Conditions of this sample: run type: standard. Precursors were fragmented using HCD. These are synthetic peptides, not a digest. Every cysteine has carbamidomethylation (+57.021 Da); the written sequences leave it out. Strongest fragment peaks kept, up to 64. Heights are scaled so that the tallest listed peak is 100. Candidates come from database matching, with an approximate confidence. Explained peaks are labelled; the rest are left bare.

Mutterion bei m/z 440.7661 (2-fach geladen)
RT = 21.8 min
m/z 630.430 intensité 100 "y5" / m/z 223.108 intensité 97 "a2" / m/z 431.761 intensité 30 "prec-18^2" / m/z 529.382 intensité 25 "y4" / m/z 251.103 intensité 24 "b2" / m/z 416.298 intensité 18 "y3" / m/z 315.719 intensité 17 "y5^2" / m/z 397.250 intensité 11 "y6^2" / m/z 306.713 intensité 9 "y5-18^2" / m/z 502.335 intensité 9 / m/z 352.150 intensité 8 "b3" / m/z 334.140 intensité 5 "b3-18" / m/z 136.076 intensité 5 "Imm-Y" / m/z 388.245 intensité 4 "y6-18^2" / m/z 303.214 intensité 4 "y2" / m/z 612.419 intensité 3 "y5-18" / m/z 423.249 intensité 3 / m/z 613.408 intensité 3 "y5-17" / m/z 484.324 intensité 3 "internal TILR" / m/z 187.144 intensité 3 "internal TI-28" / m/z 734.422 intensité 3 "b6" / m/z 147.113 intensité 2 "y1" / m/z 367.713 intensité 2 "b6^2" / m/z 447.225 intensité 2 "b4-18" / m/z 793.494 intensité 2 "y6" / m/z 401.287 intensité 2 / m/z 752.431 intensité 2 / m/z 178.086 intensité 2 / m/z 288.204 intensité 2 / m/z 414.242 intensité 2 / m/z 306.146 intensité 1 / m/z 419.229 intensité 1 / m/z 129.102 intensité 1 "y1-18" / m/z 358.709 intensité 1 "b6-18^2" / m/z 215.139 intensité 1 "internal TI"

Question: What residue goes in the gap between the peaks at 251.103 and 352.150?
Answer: The gap comes to 101.047. The residue that fits is threonine (T), residue mass 101.048.

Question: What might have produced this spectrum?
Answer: SYTILRK (near certain, 99%)

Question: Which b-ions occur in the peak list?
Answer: b2, b3 and b6.

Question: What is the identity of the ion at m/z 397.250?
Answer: m/z: 397.250 | Ion: y6^2 | Description: the last 6 residues (YTILRK), charge 2+

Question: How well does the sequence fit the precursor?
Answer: That is an error of -0.2 ppm, since the calculated m/z is 440.7662.

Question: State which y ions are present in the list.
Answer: y1, y2, y3, y4, y5 and y6.